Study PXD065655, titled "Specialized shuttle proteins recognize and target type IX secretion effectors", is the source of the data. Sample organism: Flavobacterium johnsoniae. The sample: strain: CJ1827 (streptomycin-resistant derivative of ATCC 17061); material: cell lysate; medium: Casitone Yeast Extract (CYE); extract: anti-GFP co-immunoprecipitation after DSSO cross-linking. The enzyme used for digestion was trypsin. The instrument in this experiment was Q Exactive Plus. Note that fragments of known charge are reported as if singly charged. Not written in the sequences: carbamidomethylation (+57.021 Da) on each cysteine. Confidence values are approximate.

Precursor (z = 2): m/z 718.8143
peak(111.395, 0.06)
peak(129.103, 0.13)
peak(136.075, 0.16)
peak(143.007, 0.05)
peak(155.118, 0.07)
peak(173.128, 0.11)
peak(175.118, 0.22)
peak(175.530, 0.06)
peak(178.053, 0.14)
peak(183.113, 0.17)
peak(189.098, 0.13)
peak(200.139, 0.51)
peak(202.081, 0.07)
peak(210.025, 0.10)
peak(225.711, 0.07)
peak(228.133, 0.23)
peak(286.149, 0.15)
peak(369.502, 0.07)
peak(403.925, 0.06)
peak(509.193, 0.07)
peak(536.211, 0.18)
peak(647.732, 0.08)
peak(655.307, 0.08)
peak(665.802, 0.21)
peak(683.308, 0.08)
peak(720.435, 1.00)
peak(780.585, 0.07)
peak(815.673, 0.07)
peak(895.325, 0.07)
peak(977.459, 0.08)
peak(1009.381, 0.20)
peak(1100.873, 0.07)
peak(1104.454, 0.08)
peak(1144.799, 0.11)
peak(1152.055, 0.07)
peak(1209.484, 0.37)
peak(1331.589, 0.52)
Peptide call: NINNPYGDGNACK
Match confidence: 0.60
Close rivals: nothing close
Fragment assignments: {"y11": 1209.484, "b2": 228.133, "y1-H2O": 129.103, "a2": 200.139, "immonium Y": 136.075}